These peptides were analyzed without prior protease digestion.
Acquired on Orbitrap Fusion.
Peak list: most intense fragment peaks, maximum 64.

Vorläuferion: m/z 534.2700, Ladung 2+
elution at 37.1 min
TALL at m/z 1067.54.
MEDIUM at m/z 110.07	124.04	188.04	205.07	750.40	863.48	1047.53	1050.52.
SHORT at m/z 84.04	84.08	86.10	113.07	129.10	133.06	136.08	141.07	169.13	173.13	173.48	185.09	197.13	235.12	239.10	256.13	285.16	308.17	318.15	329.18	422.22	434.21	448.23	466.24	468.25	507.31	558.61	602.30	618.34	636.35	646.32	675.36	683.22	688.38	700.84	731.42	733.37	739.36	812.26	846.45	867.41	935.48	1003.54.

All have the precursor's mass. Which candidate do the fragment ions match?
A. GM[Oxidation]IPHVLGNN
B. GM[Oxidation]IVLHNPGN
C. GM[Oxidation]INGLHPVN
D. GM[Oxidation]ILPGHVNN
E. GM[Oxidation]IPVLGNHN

GM[Oxidation]INGLHPVN, labeled C. Ion types: b and y; matched: 7 for A, 7 for B, 12 for C, 7 for D and 7 for E.

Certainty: secure
Assignments: 86.10 -> Imm-L/I, 110.07 -> Imm-H, 133.06 -> y1, 141.07 -> b2-CH4SO, 205.07 -> b2, 285.16 -> int. ING, 308.17 -> int. GLH, 318.15 -> b3, 329.18 -> y3, 422.22 -> int. NGLH, 448.23 -> y4-H2O, 466.24 -> y4, 468.25 -> b9^2+, 602.30 -> b6, 636.35 -> y6, 675.36 -> b7-CH4SO, 733.37 -> y7-NH3, 739.36 -> b7, 750.40 -> y7, 846.45 -> y8-NH3, 863.48 -> y8, 935.48 -> b9, 1067.54 -> p